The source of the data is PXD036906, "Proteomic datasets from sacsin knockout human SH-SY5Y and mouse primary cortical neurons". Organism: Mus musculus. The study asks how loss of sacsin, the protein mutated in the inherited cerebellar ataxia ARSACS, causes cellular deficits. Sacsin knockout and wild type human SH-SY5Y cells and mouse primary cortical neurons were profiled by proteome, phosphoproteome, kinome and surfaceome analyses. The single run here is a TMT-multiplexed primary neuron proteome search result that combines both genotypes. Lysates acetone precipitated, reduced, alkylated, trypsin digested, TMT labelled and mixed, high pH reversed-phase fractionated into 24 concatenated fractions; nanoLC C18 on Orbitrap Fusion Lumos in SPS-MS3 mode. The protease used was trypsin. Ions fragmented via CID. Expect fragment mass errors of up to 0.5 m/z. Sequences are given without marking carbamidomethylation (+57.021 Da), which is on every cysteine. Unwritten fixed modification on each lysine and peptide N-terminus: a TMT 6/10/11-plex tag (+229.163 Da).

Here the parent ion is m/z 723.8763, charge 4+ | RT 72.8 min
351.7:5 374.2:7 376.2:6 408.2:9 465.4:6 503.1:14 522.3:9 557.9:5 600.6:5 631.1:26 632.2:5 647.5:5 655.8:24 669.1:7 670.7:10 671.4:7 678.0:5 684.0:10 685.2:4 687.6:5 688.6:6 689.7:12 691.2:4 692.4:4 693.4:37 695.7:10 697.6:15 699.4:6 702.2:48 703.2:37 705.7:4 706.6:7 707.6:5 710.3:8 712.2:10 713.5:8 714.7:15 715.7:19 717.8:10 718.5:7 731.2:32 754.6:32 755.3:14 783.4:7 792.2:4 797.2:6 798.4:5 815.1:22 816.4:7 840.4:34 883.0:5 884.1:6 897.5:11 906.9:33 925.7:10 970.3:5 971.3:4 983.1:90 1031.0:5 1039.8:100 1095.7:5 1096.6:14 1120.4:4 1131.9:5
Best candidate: CLGELGAIAQVHAENGDIIAQEQAR
Posterior probability: 0.90
Calculated mass: 2891.4762 Da; Precursor mass error: -0.1 ppm; Explained intensity: 41%; Bond coverage: 7 of 24; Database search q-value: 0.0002; Organism: Mus musculus; Precursor neutral mass: 2891.476 Da; Termini: one end was not made by the enzyme; Residues whose order the peaks leave open: C1-L5, G6-E14, N15-D17, Q21-E22, Q23-R25
Explained peaks:
m/z 1039.8: b18 2+
m/z 983.1: b17 2+
m/z 702.2: y6
m/z 840.4: b14 2+
m/z 631.1: y5
m/z 697.6: y20 3+
m/z 503.1: y4 or b2
m/z 925.7: y17 2+ or b16 2+
m/z 522.3: y9 2+ or b8 2+
m/z 408.2: y7 2+
m/z 374.2: y3
m/z 632.2: y5 13C